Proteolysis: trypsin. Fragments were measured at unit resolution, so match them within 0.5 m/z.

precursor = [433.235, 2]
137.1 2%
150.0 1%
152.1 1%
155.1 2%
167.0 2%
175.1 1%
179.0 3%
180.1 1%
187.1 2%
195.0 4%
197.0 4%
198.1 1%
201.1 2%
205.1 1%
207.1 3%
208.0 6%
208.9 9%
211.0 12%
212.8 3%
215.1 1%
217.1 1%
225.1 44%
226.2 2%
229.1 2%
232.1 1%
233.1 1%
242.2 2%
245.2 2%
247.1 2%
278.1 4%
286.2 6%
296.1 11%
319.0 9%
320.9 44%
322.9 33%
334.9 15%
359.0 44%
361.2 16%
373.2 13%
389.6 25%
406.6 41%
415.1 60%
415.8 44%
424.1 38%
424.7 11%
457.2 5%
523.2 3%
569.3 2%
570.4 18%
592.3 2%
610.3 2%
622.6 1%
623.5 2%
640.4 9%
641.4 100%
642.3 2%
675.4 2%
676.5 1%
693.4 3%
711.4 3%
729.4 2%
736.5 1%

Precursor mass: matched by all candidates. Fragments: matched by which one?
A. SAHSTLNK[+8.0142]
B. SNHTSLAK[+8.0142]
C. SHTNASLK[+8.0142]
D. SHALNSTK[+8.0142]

Option D: SHALNSTK[+8.0142]. How many b and y ions does each candidate match? 6 for A, 6 for B, 6 for C and 13 for D.

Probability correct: 99%
Marked peaks:
197.0	a2+
207.1	b2-H2O+
225.1	b2+
229.1	y4++
278.1	b3-H2O+
296.1	b3+
389.6	y7++
424.1	parent-H2O++
457.2	y4+
523.2	b5+
570.4	y5+
641.4	y6+
642.3	y6+ M+1
693.4	b7-H2O+
711.4	b7+